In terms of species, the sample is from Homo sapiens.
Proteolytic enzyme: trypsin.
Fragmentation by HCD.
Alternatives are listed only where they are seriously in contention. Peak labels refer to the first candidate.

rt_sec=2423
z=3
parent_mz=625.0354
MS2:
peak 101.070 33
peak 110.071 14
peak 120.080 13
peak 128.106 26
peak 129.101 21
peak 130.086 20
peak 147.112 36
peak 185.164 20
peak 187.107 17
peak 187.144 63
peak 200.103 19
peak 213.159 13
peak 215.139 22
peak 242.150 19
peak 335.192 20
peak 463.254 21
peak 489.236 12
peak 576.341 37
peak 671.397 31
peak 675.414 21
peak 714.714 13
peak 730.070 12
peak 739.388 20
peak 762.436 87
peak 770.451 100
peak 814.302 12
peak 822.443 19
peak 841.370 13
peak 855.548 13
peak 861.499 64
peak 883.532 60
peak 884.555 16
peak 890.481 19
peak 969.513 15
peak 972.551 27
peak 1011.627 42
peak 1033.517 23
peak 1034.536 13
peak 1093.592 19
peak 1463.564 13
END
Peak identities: y1 147.112, y3 335.192, y4 463.254, y5 576.341, y6 675.414, y7 762.436, y8 861.499, b2 213.159, b6 671.397, b7 770.451, b8 883.532, y1-H2O 129.101, y1-NH3 130.086, y9-NH3 972.551, a2 185.164, internal SV 187.107, internal LQ 242.150, immonium Q 101.070
Interpretation: VLQRSSVLQVSVLQSTK picked at isotope +1 (prob. 90%)
PTMs: none; Formula: C81H146N24O26; Calculated mass: 1871.0840 Da; Matched intensity: 60%; Protein match: 2',5'-phosphodiesterase 12 (PDE12, Q6L8Q7); Residues: 428-444; Taxon: Homo sapiens; Precursor neutral mass: 1872.084 Da (M+1 peak); Residues whose order the peaks leave open: V1-L2, Q3-S6, S15-T16